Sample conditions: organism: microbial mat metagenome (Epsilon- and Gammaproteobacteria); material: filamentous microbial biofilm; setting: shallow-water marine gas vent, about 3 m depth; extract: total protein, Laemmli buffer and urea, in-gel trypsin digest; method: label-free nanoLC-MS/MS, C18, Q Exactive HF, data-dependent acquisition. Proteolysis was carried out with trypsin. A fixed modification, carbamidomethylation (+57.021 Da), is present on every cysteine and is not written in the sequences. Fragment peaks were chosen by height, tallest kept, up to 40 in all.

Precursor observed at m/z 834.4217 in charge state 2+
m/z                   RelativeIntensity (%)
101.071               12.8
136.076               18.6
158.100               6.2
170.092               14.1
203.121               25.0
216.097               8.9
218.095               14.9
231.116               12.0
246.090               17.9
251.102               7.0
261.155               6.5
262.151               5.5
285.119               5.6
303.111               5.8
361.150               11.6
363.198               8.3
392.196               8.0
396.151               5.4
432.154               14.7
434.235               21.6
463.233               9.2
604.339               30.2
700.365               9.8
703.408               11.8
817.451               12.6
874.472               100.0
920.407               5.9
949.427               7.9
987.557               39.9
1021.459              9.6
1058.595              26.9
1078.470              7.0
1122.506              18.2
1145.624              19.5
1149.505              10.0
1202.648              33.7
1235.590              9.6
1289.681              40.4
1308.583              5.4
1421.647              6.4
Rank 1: YSQSGSAIGNVGIATSR [almost certain, 99%]
Modifications: none | Matched intensity: 65% | Backbone bonds with an ion: 13 of 16
Marked peaks: 874.472: y9; 1289.681: y14; 987.557: y10; 1202.648: y13; 604.339: y6; 1058.595: y11; 434.235: y4; 1145.624: y12; 136.076: Imm-Y; 101.071: Imm-Q; 817.451: y8; 703.408: y7; 361.150: b3-H2O; 700.365: y15-H2O^2; 216.097: internal-SQ; 363.198: y3; 251.102: b2; 262.151: y2